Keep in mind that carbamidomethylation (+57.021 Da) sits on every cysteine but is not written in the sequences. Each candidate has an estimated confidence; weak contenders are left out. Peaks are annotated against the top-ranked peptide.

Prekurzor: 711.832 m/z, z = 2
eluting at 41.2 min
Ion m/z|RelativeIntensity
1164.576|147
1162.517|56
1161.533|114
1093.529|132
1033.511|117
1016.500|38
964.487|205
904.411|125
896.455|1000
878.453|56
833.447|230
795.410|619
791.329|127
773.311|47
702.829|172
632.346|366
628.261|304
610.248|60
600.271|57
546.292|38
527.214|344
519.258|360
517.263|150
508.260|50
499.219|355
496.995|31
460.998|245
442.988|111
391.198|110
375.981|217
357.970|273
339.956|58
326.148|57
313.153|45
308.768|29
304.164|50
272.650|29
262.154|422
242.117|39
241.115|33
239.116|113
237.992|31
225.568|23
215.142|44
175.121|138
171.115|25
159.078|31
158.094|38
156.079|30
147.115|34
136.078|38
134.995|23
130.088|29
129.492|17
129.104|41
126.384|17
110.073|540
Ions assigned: 175.121 -> y1, 262.154 -> y2, 391.198 -> y3, 519.258 -> y4, 632.346 -> y5, 795.410 -> y6, 896.455 -> y7, 1033.511 -> y8, 517.263 -> y8++, 527.214 -> b4, 628.261 -> b5, 791.329 -> b6, 904.411 -> b7, 158.094 -> y1-NH3, 878.453 -> y7-H2O, 1016.500 -> y8-NH3, 508.260 -> y8-H2O++, 610.248 -> b5-H2O, 773.311 -> b6-H2O, 499.219 -> a4, 600.271 -> a5, 702.829 -> precursor-H2O++, 239.116 -> int. HT, 110.073 -> imm. H, 136.078 -> imm. Y
Top candidate: (-17.03)-QFMHTYIQESR
Probability correct: 0.99
Lower-ranked matches: -
Formula: C63H91N17O19S | Calculated mass: 1421.6398 Da | Matched intensity: 70% | Protein match: Leucine-rich repeat-containing protein 39 (LRRC39, Q96DD0) | Position in protein: 304-314 | Taxon: Homo sapiens | Precursor neutral mass: 1421.649 Da | Order taken from the database: Q1-M3

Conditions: Source species: Homo sapiens. How were the ions fragmented? By HCD.